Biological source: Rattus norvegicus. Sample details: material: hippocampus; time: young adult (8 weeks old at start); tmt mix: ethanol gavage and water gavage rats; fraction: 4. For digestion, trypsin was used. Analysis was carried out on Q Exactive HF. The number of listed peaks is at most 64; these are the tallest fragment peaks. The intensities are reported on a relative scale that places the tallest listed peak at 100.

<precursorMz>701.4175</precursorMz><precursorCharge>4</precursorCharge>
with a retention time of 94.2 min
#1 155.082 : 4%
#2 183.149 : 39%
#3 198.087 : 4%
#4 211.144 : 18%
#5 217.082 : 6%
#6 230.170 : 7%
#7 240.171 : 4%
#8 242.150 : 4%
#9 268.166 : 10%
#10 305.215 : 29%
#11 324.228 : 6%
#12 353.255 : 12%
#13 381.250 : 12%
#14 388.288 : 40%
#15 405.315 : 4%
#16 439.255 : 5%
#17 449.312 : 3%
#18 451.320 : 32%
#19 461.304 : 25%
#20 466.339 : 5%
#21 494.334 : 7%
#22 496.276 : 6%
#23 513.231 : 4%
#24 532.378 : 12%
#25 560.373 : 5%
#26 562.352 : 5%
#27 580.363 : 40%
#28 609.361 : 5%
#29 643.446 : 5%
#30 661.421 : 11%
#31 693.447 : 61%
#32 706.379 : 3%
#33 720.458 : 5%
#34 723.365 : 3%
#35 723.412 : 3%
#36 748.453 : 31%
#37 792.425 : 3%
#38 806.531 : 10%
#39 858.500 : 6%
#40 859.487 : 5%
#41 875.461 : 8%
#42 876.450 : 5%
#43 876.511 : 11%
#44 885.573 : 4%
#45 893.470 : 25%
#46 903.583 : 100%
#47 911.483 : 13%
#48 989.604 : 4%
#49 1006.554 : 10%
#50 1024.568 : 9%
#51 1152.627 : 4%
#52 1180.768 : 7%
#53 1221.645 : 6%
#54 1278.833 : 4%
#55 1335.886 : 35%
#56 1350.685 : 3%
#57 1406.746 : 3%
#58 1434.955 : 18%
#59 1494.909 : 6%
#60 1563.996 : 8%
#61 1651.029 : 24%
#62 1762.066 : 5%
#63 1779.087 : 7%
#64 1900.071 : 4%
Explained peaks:
* 451.320 = y1
* 580.363 = y2
* 693.447 = y3
* 806.531 = y4
* 903.583 = y5
* 1335.886 = y6
* 1434.955 = y7
* 1563.996 = y8
* 1651.029 = y9
* 1779.087 = y10
* 268.166 = b3
* 381.250 = b4
* 494.334 = b5
* 609.361 = b6
* 911.483 = b9
* 1024.568 = b10
* 1152.627 = b11
* 1900.071 = b15
* 562.352 = y2-H2O
* 885.573 = y5-H2O
* 1762.066 = y10-NH3
* 706.379 = b7-NH3
* 792.425 = b8-H2O
* 893.470 = b9-H2O
* 1006.554 = b10-H2O
* 1221.645 = b12-H2O
* 1350.685 = b13-H2O
* 240.171 = a3
* 353.255 = a4
* 466.339 = a5
* 155.082 = internal GP
* 183.149 = internal PI-CO
* 211.144 = internal PI
* 217.082 = internal SE
* 242.150 = internal LQ
* 324.228 = internal PIL
* 439.255 = internal PILD
* 532.378 = internal VK[TMTpro]
* 643.446 = internal K[TMTpro]PI
* 661.421 = internal EVK[TMTpro]
* 748.453 = internal SEVK[TMTpro]
* 305.215 = whole tag
Plausible peptides: {"IGPILDNSTLQSEVK[TMTpro]PILEK[TMTpro]": "98%"}
Calculated mass: 2801.6399 Da | Mass error: +0.3 ppm | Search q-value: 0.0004 | Precursor neutral mass: 2801.641 Da | Stretches of unproven order: I1-P3, N7-T9